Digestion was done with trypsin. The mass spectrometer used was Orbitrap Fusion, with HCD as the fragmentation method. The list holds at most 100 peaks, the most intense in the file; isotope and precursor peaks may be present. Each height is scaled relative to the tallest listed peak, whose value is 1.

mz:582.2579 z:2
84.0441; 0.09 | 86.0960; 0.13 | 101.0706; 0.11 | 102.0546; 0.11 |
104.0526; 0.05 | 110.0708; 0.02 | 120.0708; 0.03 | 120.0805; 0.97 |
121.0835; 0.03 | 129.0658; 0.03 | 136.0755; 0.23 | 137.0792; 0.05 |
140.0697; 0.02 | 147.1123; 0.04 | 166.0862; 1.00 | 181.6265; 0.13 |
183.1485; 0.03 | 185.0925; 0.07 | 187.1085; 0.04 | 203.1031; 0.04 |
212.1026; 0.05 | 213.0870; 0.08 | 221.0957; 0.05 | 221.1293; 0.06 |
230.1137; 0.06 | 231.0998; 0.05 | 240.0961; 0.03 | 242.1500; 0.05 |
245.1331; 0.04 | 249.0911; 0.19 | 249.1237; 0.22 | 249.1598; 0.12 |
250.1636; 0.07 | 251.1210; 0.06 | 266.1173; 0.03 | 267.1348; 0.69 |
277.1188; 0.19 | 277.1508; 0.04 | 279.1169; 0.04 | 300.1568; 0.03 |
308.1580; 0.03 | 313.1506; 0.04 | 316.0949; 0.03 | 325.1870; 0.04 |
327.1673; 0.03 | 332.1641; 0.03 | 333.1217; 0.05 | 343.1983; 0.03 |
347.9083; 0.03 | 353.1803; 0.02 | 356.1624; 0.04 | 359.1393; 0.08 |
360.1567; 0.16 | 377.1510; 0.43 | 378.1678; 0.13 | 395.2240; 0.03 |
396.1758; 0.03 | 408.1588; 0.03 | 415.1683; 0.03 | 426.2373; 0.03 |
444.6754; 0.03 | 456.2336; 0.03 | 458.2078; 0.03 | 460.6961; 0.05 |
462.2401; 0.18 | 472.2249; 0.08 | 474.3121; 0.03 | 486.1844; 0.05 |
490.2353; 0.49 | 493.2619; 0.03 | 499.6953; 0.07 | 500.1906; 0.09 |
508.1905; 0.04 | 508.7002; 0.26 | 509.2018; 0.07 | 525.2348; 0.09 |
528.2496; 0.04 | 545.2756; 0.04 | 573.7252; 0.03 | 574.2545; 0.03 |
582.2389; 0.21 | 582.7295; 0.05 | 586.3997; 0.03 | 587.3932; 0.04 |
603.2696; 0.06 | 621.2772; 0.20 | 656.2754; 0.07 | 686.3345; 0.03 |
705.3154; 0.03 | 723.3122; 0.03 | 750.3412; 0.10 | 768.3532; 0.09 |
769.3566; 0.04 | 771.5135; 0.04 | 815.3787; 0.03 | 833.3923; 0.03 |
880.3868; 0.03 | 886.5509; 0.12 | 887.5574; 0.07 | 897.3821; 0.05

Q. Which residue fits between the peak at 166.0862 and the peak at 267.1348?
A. The residue matching the gap of 101.0486 is threonine (T), residue mass 101.0477.

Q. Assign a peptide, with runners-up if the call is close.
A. M(ox)TQIMFETF (prob. 99%)

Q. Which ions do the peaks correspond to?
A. 84.04 is imm E-H2O, 86.10 is imm L/I, 101.07 is imm Q, 102.05 is imm E, 104.05 is imm M, 120.08 is imm F, 121.08 is imm F isotope, 166.09 is y1, 185.09 is b2-CH4SO, 203.10 is int ET-CO, 212.10 is int TQ-H2O, 213.09 is int ET-H2O, 221.10 is a2, 230.11 is int TQ, 231.10 is int ET, 242.15 is int QI, 245.13 is int IM, 249.09 is b2, 249.12 is y2-H2O, 251.12 is int MF-CO, 267.13 is y2, 277.12 is int FE, 279.12 is int MF, 313.15 is b3-CH4SO, 325.19 is int TQI-H2O, 343.20 is int TQI, 359.14 is b3-H2O, 377.15 is b3, 378.17 is y3-H2O, 396.18 is y3, 408.16 is int MFE, 426.24 is b4-CH4SO, 462.24 is a4, 472.22 is b4-H2O, 490.24 is b4, 525.23 is y4-H2O, 603.27 is b5-H2O, 621.28 is b5, 656.28 is y5-H2O, 750.34 is b6-H2O, 768.35 is b6, 769.36 is b6 isotope, 833.39 is b7-CH4SO, 897.38 is b7